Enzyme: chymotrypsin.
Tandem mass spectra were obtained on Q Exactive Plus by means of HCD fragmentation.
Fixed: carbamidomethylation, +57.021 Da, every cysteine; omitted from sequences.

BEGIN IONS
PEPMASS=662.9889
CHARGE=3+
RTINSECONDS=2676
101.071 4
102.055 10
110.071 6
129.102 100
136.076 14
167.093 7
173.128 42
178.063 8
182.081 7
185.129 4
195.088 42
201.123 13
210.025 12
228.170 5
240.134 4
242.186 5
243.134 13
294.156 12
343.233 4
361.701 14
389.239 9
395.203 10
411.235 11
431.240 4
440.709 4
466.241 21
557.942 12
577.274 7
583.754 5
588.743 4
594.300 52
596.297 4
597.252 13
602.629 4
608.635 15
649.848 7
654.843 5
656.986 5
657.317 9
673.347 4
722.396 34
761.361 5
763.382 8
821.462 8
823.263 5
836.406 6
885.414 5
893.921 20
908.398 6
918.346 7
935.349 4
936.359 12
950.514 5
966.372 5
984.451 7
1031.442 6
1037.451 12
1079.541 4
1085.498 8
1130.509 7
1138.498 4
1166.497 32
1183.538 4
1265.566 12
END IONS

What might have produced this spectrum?
TVDGRDTYEEVKQAGRY (confident, 99%)

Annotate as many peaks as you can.
y1+ 182.08, y3+ 395.20, y4+ 466.24, y5+ 594.30, y6+ 722.40, y6++ 361.70, y7+ 821.46, y7++ 411.24, y8+ 950.51, y9+ 1079.54, y14++ 836.41, y14+++ 557.94, y15++ 893.92, b2+ 201.12, b9+ 1037.45, b10+ 1166.50, b10++ 583.75, b11+ 1265.57, b13++ 761.36, y5-NH3+ 577.27, y15-NH3++ 885.41, a2+ 173.13, a10+ 1138.50, precursor-H2O+++ 656.99, precursor-NH3+++ 657.32, int(VK) 228.17, imm Q 101.07, imm E 102.06, imm Y 136.08